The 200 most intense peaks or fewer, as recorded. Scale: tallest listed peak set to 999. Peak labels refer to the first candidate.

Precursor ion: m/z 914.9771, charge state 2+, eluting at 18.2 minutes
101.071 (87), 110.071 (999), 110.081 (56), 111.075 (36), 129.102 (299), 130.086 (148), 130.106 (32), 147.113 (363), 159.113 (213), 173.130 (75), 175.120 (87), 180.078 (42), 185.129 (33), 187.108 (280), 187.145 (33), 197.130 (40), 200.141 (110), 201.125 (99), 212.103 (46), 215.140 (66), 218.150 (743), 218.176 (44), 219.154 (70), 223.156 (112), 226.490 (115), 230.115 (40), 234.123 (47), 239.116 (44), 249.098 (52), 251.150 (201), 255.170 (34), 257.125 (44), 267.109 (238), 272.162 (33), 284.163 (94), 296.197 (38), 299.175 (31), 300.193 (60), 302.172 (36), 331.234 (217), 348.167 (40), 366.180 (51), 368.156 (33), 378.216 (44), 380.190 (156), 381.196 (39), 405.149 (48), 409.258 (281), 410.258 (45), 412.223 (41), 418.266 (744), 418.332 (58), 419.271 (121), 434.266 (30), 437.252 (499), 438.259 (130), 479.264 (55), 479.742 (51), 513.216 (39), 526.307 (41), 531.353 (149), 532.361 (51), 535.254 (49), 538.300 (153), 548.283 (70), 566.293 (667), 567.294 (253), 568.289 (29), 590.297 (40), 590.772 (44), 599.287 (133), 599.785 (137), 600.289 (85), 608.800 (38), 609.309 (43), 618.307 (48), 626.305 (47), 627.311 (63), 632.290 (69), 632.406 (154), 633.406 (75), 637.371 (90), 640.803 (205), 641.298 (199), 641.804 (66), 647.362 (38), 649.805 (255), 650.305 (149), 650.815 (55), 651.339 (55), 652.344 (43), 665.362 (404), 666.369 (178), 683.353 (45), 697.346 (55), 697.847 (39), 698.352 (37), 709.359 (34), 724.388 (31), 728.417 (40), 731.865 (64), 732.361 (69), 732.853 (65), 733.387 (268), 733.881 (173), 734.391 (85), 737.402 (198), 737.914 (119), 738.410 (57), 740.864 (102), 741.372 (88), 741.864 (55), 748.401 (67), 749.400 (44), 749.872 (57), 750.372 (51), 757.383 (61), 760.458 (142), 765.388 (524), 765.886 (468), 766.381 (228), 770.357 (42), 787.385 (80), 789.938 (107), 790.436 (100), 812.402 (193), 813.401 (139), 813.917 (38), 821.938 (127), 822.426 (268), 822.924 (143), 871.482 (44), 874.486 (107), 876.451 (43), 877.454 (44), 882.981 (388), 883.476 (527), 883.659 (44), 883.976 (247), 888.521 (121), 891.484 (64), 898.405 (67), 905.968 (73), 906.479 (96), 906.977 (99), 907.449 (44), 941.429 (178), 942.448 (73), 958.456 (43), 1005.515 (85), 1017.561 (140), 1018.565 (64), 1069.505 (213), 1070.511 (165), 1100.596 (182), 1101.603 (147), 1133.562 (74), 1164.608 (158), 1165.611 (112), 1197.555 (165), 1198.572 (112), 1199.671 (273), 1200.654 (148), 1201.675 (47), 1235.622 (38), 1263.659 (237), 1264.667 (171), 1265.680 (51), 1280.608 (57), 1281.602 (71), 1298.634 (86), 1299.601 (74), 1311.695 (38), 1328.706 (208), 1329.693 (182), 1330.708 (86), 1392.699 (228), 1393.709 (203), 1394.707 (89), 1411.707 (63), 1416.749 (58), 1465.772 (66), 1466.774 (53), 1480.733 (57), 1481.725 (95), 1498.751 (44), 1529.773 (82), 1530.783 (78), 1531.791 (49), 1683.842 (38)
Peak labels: 147.113 y1; 218.150 y2; 331.234 y3; 418.266 y4; 531.353 y5; 632.406 y6; 760.458 y7; 888.521 y8; 1017.561 y9; 1164.608 y10; 1263.659 y11; 1392.699 y12; 1529.773 y13; 765.388 y13 2+; 821.938 y14 2+; 187.108 b2; 300.193 b3; 437.252 b4; 566.293 b5; 665.362 b6; 812.402 b7; 941.429 b8; 1069.505 b9; 535.254 b9 2+; 1197.555 b10; 599.287 b10 2+; 649.805 b11 2+; 1411.707 b12; 1498.751 b13; 749.872 b13 2+; 129.102 y1-H2O; 130.086 y1-NH3; 200.141 y2-H2O; 201.125 y2-NH3; 871.482 y8-NH3; 1100.596 y10-CH4SO; 1199.671 y11-CH4SO; 1328.706 y12-CH4SO; 1465.772 y13-CH4SO; 733.387 y13-CH4SO 2+; 548.283 b5-H2O; 647.362 b6-H2O; 748.401 b7-CH4SO; 1133.562 b10-CH4SO; 590.772 b10-NH3 2+; 1280.608 b11-H2O; 1281.602 b11-NH3; 640.803 b11-H2O 2+; 697.346 b12-H2O 2+; 1480.733 b13-H2O; 1481.725 b13-NH3; 740.864 b13-H2O 2+; 159.113 a2; 409.258 a4; 538.300 a5; 637.371 a6; 882.981 precursor-CH4SO 2+; 905.968 precursor-H2O 2+; 906.479 precursor-NH3 2+; 185.129 int. IA; 187.145 int. TI-CO; 197.130 int. TI-H2O; 212.103 int. QT-H2O; 215.140 int. TI; 223.156 int. LH-CO; 230.115 int. QT; 239.116 int. HE-CO; 249.098 int. HE-H2O; 251.150 int. LH; 257.125 int. QQ; 267.109 int. HE; 272.162 int. SIA; 284.163 int. TIS-H2O; 302.172 int. TIS; 348.167 int. HEV-H2O; 366.180 int. HEV; 479.264 int. VLHE; 513.216 int. HEVM[Oxidation]; 101.071 imm(Q); 110.071 imm(H); 111.075 imm(H) iso1; 130.106 y1-H2O iso1; 219.154 y2 iso1; 410.258 a4 iso1; 419.271 y4 iso1; 438.259 b4 iso1; 532.361 y5 iso1; 567.294 b5 iso1; 599.785 b10 2+ iso1; 600.289 b10 2+ iso2; 633.406 y6 iso1; 650.305 b11 2+ iso1; 666.369 b6 iso1; 697.847 b12-H2O 2+ iso1; 698.352 b12-H2O 2+ iso2; 741.372 b13-H2O 2+ iso1; 749.400 b7-CH4SO iso1; 750.372 b13 2+ iso1; 765.886 y13 2+ iso1; 766.381 y13 2+ iso2; 813.401 b7 iso1; 883.476 precursor-CH4SO 2+ iso1; 883.976 precursor-CH4SO 2+ iso2; 906.977 precursor-NH3 2+ iso1; 1018.565 y9 iso1; 1070.511 b9 iso1; 1101.603 y10-CH4SO iso1; 1165.611 y10 iso1; 1264.667 y11 iso1; 1265.680 y11 iso2; 1393.709 y12 iso1; 1394.707 y12 iso2; 1466.774 y13-CH4SO iso1; 1530.783 y13 iso1; 1531.791 y13 iso2
Best candidate: SVLHEVM[Oxidation]EQQTISIAK, probability 99%
PTMs: oxidation on M7
Monoisotopic mass: 1827.9400 Da
Precursor mass error: -0.2 ppm
Explained intensity: 77%
Bond coverage: 14 of 15
Source protein: DNA replication licensing factor MCM4 (MCM4, P30665)
Taxon: Saccharomyces cerevisiae
Order taken from the database: S1-V2

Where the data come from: Derived from Saccharomyces cerevisiae. The study asks which proteins partner with the F-box protein Dia2 of the SCF-Dia2 ubiquitin ligase in budding yeast, and which partners depend on the Dia2 TPR domain. Protein A-tagged Dia2 or Dia2∆TPR was immunoprecipitated from S-phase cell extracts. Controls were TAP tag alone and TAP-tagged Sld5 of the CMG helicase. Conditions of this sample: strain: W303 background; material: cell extract immunoprecipitate; time: mid S-phase; extract: IgG immunoprecipitation, gel lane cut into 40 slices. Cleavage enzyme: trypsin. MS used: Orbitrap Exploris 480.